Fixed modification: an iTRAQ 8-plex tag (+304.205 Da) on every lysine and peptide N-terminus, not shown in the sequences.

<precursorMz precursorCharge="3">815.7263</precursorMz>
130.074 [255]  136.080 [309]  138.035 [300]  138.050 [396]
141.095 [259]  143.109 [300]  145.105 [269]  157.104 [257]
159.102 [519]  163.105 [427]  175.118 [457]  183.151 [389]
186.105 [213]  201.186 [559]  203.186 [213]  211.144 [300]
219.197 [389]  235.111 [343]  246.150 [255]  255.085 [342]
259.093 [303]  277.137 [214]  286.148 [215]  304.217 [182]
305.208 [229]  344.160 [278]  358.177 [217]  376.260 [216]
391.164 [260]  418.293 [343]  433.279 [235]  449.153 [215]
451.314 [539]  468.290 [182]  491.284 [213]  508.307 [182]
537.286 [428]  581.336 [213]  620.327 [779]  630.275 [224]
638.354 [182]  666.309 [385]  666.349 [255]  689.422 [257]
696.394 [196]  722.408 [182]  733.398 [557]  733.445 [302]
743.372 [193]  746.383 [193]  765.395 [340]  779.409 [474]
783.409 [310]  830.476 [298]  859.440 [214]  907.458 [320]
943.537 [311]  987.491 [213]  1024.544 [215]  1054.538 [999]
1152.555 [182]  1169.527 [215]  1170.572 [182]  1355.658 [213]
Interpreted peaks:
175.12: y1
358.18: PLM(ox) internal
491.28: b1
537.29: y4
620.33: b2
666.31: y5
779.41: y6
830.48: b4
907.46: y7
943.54: b5
1054.54: y8
1355.66: y10
Proposed peptides:
- WELPLM(ox)WDFQLEQYAR (98%)
Precursor mass error: -23.3 ppm
Backbone bonds with an ion: 11 of 15
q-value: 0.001
Neutral mass: 2444.157 Da
Order not shown by the fragments: L3-P4, W7-D8, Q13-A15

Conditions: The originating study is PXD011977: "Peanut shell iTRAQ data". Origin (species): Arachis hypogaea. Sample details: run type: fraction series; material: shell; extract: high-pH reversed-phase peptide fraction; itraq channels: mixed treatment conditions. Protease for the digest: trypsin. Mass spectrometer: TripleTOF 5600.